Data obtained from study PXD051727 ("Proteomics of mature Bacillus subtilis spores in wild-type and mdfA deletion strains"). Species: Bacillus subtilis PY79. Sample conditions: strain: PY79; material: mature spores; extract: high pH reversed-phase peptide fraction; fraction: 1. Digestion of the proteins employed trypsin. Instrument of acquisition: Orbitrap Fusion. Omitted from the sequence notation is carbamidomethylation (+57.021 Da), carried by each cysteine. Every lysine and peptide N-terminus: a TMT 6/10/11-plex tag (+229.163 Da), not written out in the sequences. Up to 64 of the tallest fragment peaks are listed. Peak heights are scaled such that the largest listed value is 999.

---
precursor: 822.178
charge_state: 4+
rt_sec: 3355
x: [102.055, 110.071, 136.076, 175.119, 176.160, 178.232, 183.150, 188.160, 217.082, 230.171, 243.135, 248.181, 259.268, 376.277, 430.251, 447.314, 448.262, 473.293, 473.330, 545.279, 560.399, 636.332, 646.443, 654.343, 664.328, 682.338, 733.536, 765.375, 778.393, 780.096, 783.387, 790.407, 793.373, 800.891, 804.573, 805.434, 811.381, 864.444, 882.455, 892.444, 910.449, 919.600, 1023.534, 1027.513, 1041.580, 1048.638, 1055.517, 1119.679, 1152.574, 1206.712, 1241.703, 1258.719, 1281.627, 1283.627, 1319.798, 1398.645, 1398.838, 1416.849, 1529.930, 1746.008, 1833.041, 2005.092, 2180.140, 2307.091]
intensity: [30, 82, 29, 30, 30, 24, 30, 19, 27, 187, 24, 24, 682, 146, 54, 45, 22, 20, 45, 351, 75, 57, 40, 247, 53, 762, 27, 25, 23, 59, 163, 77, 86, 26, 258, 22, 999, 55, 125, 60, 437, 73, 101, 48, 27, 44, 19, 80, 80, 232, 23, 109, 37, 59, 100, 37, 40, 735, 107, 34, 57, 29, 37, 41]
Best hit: AEN[Deamidated]HEVIEEGN[Deamidated]SSELPLSAEDAKK
P(correct): 95%
Chemical formula: C132[13C]12H232N31[15N]3O52
Matched intensity: 76%
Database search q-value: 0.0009
Source protein: Spore coat protein I (cotI, O34656)
Residues: 6-29
Protein's organism: Bacillus subtilis
Stretches of unproven order: A1-E2, G10-N11, S13-E14
Peak labels: 376.277 y1+; 733.536 y2+; 804.573 y3+; 919.600 y4+; 1048.638 y5+; 1119.679 y6+; 1206.712 y7+; 1319.798 y8+; 1416.849 y9+; 1529.930 y10+; 1746.008 y12+; 1833.041 y13+; 2005.092 y15+; 430.251 b2+; 545.279 b3+; 682.338 b4+; 811.381 b5+; 910.449 b6+; 1023.534 b7+; 1152.574 b8+; 1281.627 b9+; 1398.838 y9-H2O+; 664.328 b4-H2O+; 793.373 b5-H2O+; 892.444 b6-H2O+; 654.343 a4+; 783.387 a5+; 882.455 a6+; 217.082 int(SE); 243.135 int(IE); 102.055 imm. E; 110.071 imm. H; 230.171 whole tag